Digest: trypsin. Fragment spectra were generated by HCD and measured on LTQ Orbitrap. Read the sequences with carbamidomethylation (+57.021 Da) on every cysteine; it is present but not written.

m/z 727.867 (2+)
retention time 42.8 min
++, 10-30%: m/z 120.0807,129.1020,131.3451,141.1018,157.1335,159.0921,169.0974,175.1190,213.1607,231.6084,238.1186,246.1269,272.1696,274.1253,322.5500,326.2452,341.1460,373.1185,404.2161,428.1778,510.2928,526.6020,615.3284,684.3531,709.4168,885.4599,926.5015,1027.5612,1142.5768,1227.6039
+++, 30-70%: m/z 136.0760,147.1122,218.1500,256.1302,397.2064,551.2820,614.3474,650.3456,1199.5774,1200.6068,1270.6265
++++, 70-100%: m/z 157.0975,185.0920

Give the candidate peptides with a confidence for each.
1) SPASDAYIVFGEAK 0.99

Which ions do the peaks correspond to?
imm(F) 120.0807 | y1-H2O 129.1020 | imm(Y) 136.0760 | int(PA-CO) 141.1018 | y1 147.1122 | a2 157.0975 | int(PA) 169.0974 | b2 185.0920 | int(IV) 213.1607 | y2 218.1500 | b3-H2O 238.1186 | b3 256.1302 | y4 404.2161 | y5 551.2820 | y6 650.3456 | y13++ 684.3531 | y8 926.5015 | y11 1199.5774 | y12 1270.6265

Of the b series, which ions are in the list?
b2 and b3.